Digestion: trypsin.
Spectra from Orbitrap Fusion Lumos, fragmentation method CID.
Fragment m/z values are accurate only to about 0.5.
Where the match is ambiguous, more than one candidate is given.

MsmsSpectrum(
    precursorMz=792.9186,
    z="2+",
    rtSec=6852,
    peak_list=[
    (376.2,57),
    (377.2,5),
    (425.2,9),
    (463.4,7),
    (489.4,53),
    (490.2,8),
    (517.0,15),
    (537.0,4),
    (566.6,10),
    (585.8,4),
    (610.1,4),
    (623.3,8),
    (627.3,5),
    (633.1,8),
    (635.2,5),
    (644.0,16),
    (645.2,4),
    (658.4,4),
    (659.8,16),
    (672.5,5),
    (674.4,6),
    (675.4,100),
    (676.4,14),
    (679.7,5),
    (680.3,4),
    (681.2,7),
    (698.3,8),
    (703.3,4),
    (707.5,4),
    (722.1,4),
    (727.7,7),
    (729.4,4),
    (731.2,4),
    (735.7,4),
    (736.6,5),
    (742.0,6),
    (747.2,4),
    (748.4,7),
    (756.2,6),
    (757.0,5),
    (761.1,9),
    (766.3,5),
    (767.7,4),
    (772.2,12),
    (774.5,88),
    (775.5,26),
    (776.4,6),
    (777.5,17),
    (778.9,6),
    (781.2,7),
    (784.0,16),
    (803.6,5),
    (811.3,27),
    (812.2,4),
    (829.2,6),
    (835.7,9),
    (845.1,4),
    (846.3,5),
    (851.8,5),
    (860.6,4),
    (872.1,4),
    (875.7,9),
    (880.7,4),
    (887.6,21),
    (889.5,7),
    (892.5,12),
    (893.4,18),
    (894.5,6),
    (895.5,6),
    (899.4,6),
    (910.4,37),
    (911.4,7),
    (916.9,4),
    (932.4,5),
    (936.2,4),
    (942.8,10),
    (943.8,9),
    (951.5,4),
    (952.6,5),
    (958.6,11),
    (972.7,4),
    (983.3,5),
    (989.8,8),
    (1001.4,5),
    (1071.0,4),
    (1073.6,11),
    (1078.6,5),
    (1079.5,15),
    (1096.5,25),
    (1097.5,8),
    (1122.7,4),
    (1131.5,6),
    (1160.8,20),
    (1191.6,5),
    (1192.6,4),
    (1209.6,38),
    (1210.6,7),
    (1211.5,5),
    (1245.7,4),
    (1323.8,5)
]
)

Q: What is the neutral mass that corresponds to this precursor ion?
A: The neutral mass is 1583.823 Da, from (m/z − 1.00728) × 2.

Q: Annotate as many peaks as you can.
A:
- 376.2: y1
- 489.4: y2
- 675.4: y3
- 774.5: y4
- 887.6: y5
- 958.6: y6
- 1073.6: y7
- 1160.8: y8
- 1323.8: y9
- 425.2: b3
- 627.3: b5
- 698.3: b6
- 811.3: b7
- 910.4: b8
- 1096.5: b9
- 1209.6: b10
- 658.4: y3-NH3
- 610.1: b5-NH3
- 680.3: b6-H2O
- 681.2: b6-NH3
- 892.5: b8-H2O
- 893.4: b8-NH3
- 1079.5: b9-NH3
- 1191.6: b10-H2O
- 784.0: p-H2O^2+
- 377.2: y1 isotope
- 490.2: y2 isotope
- 676.4: y3 isotope
- 775.5: y4 isotope
- 812.2: b7 isotope
- 894.5: b8-NH3 isotope
- 911.4: b8 isotope
- 1097.5: b9 isotope
- 1210.6: b10 isotope

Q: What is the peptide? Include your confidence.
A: M(ox)NYSDAIVWLK(tmt)
Posterior probability: 99%

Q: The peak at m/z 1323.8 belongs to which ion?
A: m/z 1323.8: y9, the last 9 residues (YSDAIVWLK), charge 1+.